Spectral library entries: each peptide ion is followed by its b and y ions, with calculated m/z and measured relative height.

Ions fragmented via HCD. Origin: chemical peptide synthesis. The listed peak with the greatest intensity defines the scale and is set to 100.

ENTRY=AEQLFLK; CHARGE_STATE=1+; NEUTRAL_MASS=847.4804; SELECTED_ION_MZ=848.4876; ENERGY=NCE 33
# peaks
mass=147.113;height=13 (y1)
mass=201.087;height=17 (b2)
mass=260.197;height=16 (y2)
mass=329.146;height=100 (b3)
mass=407.265;height=40 (y3)
mass=442.230;height=54 (b4)
mass=520.349;height=16 (y4)
mass=589.298;height=26 (b5)
mass=648.408;height=10 (y5)
mass=702.382;height=6 (b6)
mass=777.451;height=3 (y6)

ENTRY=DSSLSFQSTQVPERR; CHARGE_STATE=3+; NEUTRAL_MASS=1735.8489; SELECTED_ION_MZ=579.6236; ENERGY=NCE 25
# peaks
mass=203.066;height=9 (b2)
mass=290.098;height=4 (b3)
mass=403.182;height=2 (b4)
mass=443.249;height=2 (y7²⁺)
mass=486.765;height=5 (y8²⁺)
mass=550.794;height=12 (y9²⁺)
mass=624.328;height=30 (y10²⁺)
mass=667.844;height=100 (y11²⁺)
mass=724.386;height=30 (y12²⁺)
mass=767.902;height=50 (y13²⁺)

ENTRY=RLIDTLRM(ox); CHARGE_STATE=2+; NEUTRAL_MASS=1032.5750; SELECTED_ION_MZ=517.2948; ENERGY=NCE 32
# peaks
mass=166.053;height=11 (y1)
mass=270.192;height=4 (b2)
mass=383.277;height=7 (b3)
mass=434.772;height=46 (b7²⁺)
mass=498.303;height=100 (b4)
mass=536.286;height=39 (y4)
mass=599.351;height=26 (b5)
mass=651.313;height=4 (y5)
mass=712.435;height=23 (b6)
mass=764.397;height=7 (y6)
mass=877.481;height=9 (y7)

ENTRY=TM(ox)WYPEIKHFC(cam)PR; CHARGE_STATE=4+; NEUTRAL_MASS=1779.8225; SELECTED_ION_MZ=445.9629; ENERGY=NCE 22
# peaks
mass=249.090;height=15 (b2)
mass=272.172;height=7 (y2)
mass=290.139;height=9 (y4²⁺)
mass=319.841;height=14 (y7³⁺)
mass=358.668;height=6 (y5²⁺)
mass=395.206;height=31 (y9³⁺)
mass=401.527;height=1 (b9³⁺)
mass=422.716;height=6 (y6²⁺)
mass=432.202;height=3 (y3)
mass=435.170;height=6 (b3)
mass=449.561;height=11 (y10³⁺)
mass=479.258;height=16 (y7²⁺)
mass=503.893;height=1 (b11³⁺)
mass=511.587;height=38 (y11³⁺)
mass=543.779;height=12 (y8²⁺)
mass=560.599;height=17 (y12³⁺)
mass=579.271;height=5 (y4)
mass=592.306;height=100 (y9²⁺)
mass=598.233;height=11 (b4)
mass=673.837;height=10 (y10²⁺)
mass=695.286;height=1 (b5)
mass=716.330;height=8 (y5)
mass=824.328;height=1 (b6)

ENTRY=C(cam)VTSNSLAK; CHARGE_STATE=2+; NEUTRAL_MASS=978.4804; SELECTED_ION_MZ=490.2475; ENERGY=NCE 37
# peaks
mass=147.113;height=31 (y1)
mass=218.150;height=41 (y2)
mass=260.106;height=25 (b2)
mass=331.234;height=18 (y3)
mass=361.154;height=8 (b3)
mass=418.266;height=20 (y4)
mass=532.309;height=16 (y5)
mass=619.341;height=33 (y6)
mass=649.261;height=1 (b6)
mass=720.389;height=100 (y7)
mass=819.457;height=10 (y8)

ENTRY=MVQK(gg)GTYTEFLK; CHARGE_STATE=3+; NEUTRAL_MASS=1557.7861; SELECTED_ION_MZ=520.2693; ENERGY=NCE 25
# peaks
mass=147.113;height=18 (y1)
mass=231.116;height=68 (b2)
mass=260.197;height=11 (y2)
mass=301.160;height=7 (b4²⁺)
mass=319.181;height=9 (y5²⁺)
mass=329.671;height=5 (b5²⁺)
mass=359.175;height=15 (b3)
mass=380.195;height=6 (b6²⁺)
mass=400.713;height=14 (y6²⁺)
mass=407.265;height=16 (y3)
mass=451.237;height=5 (y7²⁺)
mass=461.726;height=5 (b7²⁺)
mass=512.250;height=8 (b8²⁺)
mass=536.308;height=26 (y4)
mass=600.817;height=40 (y9²⁺)
mass=601.313;height=29 (b4)
mass=637.356;height=100 (y5)
mass=658.334;height=10 (b5)
mass=664.846;height=87 (y10²⁺)
mass=714.380;height=62 (y11²⁺)
mass=759.382;height=13 (b6)
mass=800.419;height=67 (y6)
mass=901.467;height=16 (y7)
mass=922.445;height=5 (b7)
mass=958.488;height=37 (y8)
mass=1200.626;height=8 (y9)

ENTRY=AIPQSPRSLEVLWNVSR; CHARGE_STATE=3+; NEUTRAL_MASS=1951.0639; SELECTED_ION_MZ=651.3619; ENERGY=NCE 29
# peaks
mass=159.092;height=3 (Imm-W)
mass=175.119;height=2 (y1)
mass=185.128;height=9 (b2)
mass=262.151;height=2 (y2)
mass=331.174;height=2 (y5²⁺)
mass=361.219;height=2 (y3)
mass=387.716;height=2 (y6²⁺)
mass=475.262;height=10 (y4)
mass=661.342;height=19 (y5)
mass=728.407;height=5 (y12²⁺)
mass=771.923;height=31 (y13²⁺)
mass=774.426;height=8 (y6)
mass=835.952;height=13 (y14²⁺)
mass=873.494;height=3 (y7)
mass=884.479;height=100 (y15²⁺)
mass=1002.537;height=1 (y8)

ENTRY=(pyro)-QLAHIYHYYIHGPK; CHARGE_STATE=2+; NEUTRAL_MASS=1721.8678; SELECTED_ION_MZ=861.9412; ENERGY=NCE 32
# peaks
mass=147.113;height=7 (y1)
mass=244.166;height=26 (y2)
mass=301.187;height=69 (y3)
mass=423.716;height=2 (b7²⁺)
mass=433.219;height=100 (b4)
mass=438.246;height=43 (y4)
mass=505.248;height=5 (b8²⁺)
mass=507.761;height=2 (y8²⁺)
mass=546.303;height=41 (b5)
mass=551.330;height=11 (y5)
mass=586.780;height=4 (b9²⁺)
mass=645.835;height=2 (y10²⁺)
mass=709.367;height=22 (b6)
mass=711.851;height=1 (b11²⁺)
mass=714.393;height=15 (y6)
mass=740.362;height=10 (b12²⁺)
mass=749.883;height=2 (y12²⁺)
mass=846.426;height=17 (b7)
mass=877.457;height=17 (y7)
mass=1009.489;height=13 (b8)
mass=1014.516;height=21 (y8)
mass=1172.552;height=15 (b9)
mass=1177.579;height=31 (y9)
mass=1285.636;height=12 (b10)
mass=1290.663;height=10 (y10)
mass=1422.695;height=4 (b11)
mass=1479.717;height=3 (b12)

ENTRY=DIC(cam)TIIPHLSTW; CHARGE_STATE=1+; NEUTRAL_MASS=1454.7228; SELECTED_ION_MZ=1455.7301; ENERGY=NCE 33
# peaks
mass=229.118;height=7 (b2)
mass=306.145;height=4 (y2)
mass=389.149;height=12 (b3)
mass=490.197;height=26 (b4)
mass=506.261;height=4 (y4)
mass=603.281;height=17 (b5)
mass=643.320;height=14 (y5)
mass=716.365;height=7 (b6)
mass=740.373;height=100 (y6)
mass=853.457;height=11 (y7)
mass=950.476;height=11 (b8)
mass=1063.560;height=8 (b9)
mass=1150.593;height=4 (b10)
mass=1251.640;height=1 (b11)

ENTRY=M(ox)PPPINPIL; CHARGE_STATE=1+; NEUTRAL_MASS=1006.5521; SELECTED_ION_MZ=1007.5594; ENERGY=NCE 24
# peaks
mass=245.095;height=2 (b2)
mass=342.148;height=3 (b3)
mass=342.239;height=3 (y3)
mass=456.282;height=3 (y4)
mass=552.285;height=13 (b5)
mass=666.328;height=37 (b6)
mass=763.471;height=100 (y7)
mass=860.524;height=8 (y8)
mass=876.465;height=19 (b8)

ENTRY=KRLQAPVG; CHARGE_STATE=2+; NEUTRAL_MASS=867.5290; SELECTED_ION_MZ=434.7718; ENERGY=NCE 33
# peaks
mass=175.108;height=3 (y2)
mass=272.160;height=36 (y3)
mass=285.203;height=11 (b2)
mass=299.195;height=12 (b5²⁺)
mass=343.198;height=3 (y4)
mass=347.722;height=100 (b6²⁺)
mass=397.256;height=14 (b7²⁺)
mass=398.287;height=2 (b3)
mass=526.346;height=22 (b4)
mass=597.383;height=87 (b5)
mass=740.441;height=3 (y7)

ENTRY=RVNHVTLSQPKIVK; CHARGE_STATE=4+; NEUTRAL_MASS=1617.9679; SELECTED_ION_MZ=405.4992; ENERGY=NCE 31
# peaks
mass=147.113;height=34 (y1)
mass=246.181;height=17 (y2)
mass=254.143;height=62 (b4²⁺)
mass=256.177;height=3 (b2)
mass=292.710;height=11 (y5²⁺)
mass=303.677;height=20 (b5²⁺)
mass=354.201;height=37 (b6²⁺)
mass=359.265;height=13 (y3)
mass=370.220;height=53 (b3)
mass=400.255;height=12 (y7²⁺)
mass=410.743;height=13 (b7²⁺)
mass=420.911;height=1 (b11³⁺)
mass=454.259;height=19 (b8²⁺)
mass=456.797;height=12 (y8²⁺)
mass=458.605;height=4 (b12³⁺)
mass=487.360;height=8 (y4)
mass=488.296;height=1 (y13³⁺)
mass=491.628;height=2 (b13³⁺)
mass=507.279;height=100 (b4)
mass=518.288;height=11 (b9²⁺)
mass=556.856;height=5 (y10²⁺)
mass=566.815;height=2 (b10²⁺)
mass=584.413;height=43 (y5)
mass=606.347;height=9 (b5)
mass=625.385;height=3 (y11²⁺)
mass=630.862;height=2 (b11²⁺)
mass=687.404;height=1 (b12²⁺)
mass=707.395;height=4 (b6)
mass=712.472;height=3 (y6)
mass=799.504;height=31 (y7)
mass=820.479;height=2 (b7)
mass=907.511;height=2 (b8)
mass=912.588;height=3 (y8)
mass=1013.635;height=2 (y9)
mass=1035.569;height=3 (b9)

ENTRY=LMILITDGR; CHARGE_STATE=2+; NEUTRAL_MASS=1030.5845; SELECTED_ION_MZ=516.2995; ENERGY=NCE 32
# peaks
mass=175.119;height=3 (y1)
mass=232.140;height=44 (y2)
mass=245.132;height=100 (b2)
mass=281.153;height=1 (y5²⁺)
mass=347.167;height=7 (y3)
mass=358.216;height=35 (b3)
mass=394.237;height=2 (y7²⁺)
mass=448.215;height=41 (y4)
mass=471.300;height=7 (b4)
mass=561.299;height=84 (y5)
mass=674.383;height=94 (y6)
mass=787.467;height=85 (y7)
mass=918.508;height=11 (y8)